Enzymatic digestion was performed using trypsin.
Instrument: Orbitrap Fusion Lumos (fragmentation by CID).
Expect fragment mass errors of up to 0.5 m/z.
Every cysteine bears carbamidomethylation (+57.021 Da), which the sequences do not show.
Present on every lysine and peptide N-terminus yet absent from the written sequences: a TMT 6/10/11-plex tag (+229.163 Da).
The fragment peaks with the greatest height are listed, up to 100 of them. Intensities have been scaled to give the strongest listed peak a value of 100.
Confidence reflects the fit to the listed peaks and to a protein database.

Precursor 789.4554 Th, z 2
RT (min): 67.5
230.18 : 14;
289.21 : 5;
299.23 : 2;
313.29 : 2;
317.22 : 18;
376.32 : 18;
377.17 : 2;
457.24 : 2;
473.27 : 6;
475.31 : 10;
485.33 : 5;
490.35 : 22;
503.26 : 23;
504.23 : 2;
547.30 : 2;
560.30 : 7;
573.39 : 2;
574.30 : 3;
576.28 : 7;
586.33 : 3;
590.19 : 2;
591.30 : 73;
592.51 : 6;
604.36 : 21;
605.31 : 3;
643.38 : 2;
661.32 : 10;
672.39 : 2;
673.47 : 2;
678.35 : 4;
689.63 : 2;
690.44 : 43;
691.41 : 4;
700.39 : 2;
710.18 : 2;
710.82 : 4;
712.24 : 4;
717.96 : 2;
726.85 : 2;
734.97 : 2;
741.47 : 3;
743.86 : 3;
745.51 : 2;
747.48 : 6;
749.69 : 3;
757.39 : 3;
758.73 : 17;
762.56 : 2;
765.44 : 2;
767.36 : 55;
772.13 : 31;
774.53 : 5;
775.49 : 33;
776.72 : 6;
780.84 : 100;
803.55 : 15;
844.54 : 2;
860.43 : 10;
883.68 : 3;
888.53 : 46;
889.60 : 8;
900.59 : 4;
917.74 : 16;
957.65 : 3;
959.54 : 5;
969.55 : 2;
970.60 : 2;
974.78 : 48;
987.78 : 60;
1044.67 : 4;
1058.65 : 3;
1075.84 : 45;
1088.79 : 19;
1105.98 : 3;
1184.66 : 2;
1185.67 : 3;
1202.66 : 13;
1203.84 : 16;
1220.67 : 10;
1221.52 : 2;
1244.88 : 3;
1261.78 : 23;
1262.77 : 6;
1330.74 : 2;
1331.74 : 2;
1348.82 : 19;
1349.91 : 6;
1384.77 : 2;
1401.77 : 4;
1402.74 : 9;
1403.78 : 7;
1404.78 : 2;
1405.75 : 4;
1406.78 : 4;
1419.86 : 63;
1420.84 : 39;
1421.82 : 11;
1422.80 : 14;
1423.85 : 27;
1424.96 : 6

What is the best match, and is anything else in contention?
SWTGNLVTNK (0.99)

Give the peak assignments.
289.21 (a1) | 317.22 (b1) | 376.32 (y1) | 377.17 (y1 M+1) | 473.27 (y2-NH3) | 475.31 (a2) | 485.33 (b2-H2O) | 490.35 (y2) | 503.26 (b2) | 504.23 (b2 M+1) | 573.39 (y3-H2O) | 574.30 (y3-NH3) | 586.33 (b3-H2O) | 591.30 (y3) | 604.36 (b3) | 605.31 (b3 M+1) | 643.38 (b4-H2O) | 661.32 (b4) | 672.39 (y4-H2O) | 690.44 (y4) | 691.41 (y4 M+1) | 747.48 (a5) | 757.39 (b5-H2O) | 775.49 (b5) | 780.84 (prec-H2O++) | 803.55 (y5) | 888.53 (b6) | 889.60 (b6 M+1) | 900.59 (y6-NH3) | 917.74 (y6) | 957.65 (y7-NH3) | 969.55 (b7-H2O) | 974.78 (y7) | 987.78 (b7) | 1058.65 (y8-NH3) | 1075.84 (y8) | 1088.79 (b8) | 1184.66 (b9-H2O) | 1185.67 (b9-NH3) | 1202.66 (b9) | 1261.78 (y9) | 1262.77 (y9 M+1)

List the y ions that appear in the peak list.
y1, y2, y3, y4, y5, y6, y7, y8 and y9.